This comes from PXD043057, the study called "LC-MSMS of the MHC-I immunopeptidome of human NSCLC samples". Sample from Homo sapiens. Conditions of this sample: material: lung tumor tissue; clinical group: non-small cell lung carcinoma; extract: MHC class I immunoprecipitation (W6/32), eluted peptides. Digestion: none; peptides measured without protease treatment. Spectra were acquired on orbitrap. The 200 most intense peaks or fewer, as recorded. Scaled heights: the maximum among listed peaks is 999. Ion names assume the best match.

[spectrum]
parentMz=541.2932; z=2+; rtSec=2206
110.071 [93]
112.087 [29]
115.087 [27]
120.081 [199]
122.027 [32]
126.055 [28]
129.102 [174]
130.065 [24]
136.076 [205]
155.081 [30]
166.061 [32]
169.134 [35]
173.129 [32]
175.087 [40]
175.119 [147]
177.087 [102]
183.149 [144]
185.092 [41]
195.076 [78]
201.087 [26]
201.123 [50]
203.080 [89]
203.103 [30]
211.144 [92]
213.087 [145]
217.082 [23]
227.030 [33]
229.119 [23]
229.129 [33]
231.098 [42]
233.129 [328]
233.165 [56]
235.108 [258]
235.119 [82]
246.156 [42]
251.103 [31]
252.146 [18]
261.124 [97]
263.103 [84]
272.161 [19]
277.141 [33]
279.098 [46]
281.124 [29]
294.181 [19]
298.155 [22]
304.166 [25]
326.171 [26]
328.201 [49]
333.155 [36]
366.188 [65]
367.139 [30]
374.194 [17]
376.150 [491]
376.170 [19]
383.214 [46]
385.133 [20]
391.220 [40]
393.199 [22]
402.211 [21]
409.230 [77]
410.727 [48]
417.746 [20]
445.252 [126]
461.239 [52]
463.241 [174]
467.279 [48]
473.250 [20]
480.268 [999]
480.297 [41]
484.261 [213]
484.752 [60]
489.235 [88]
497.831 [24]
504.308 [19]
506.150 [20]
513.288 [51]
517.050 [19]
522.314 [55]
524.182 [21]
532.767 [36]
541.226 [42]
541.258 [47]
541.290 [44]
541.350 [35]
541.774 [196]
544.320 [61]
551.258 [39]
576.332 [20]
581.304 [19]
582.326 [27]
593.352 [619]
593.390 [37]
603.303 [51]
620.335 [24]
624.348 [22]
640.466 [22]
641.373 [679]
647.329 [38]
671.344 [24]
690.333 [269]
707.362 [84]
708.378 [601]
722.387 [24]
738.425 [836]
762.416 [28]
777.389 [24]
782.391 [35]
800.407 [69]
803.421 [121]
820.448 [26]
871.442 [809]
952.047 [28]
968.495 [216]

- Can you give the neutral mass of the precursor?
  Applying (m/z − 1.00728) × 2 yields 1080.572 Da.

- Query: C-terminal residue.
  Alanine [A].

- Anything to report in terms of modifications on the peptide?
  Nope.

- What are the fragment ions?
  480.27,y4
871.44,y7
593.35,y5
708.38,y6
376.15,internal PYD
968.50,y8
136.08,Imm-Y
463.24,y4-NH3
183.15,a2
110.07,Imm-H
211.14,b2
489.24,b4
366.19,y3-NH3
484.75,y8^2
461.24,a4
383.21,y3
541.29,p^2
246.16,y2
391.22,internal PHR
229.13,y2-NH3
112.09,Imm-R-NH3
326.17,internal DIP
504.31,internal IPHR

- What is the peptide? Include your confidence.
  LPYDIPHRA
How sure: 99%

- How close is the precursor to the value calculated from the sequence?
  The error is +0.2 ppm, given a calculated m/z of 541.2931.